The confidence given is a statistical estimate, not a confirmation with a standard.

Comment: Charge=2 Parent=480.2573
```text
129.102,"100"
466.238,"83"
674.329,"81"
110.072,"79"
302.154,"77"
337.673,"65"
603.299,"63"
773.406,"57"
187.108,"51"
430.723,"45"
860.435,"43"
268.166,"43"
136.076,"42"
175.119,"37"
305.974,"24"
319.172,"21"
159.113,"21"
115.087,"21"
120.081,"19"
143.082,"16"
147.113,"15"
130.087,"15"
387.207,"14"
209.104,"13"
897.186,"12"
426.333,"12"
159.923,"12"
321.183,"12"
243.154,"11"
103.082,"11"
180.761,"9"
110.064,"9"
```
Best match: VSVAHFGSR
Assignment confidence: high, 99%
Other candidates: none
Chemical formula: C42H66N14O12; Monoisotopic mass: 958.4985 Da; Precursor error: +1.6 ppm; Matched intensity: 72%; Bond coverage: 7 of 8; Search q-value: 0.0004; Protein: LLGL scribble cell polarity complex component 2 (LLGL2, Q6P1M3); Location: 846-854; Measured neutral mass: 958.500 Da; Residues the ladder does not order: G7-S8
Fragment ions:
Imm-H: 110.072
Imm-F: 120.081
a(2): 159.113
y(1): 175.119
b(2): 187.108
AH internal: 209.104
b(3)-H2O: 268.166
y(5)²⁺: 302.154
y(3): 319.172
y(6)²⁺: 337.673
y(7)²⁺: 387.207
y(8)²⁺: 430.723
y(4): 466.238
y(5): 603.299
y(6): 674.329
y(7): 773.406
y(8): 860.435

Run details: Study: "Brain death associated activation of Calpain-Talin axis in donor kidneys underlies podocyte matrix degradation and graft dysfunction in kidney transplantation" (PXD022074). In terms of species, the sample is from Homo sapiens. Proteins were cut into peptides with trypsin. The mass spectrometer was Q Exactive HF.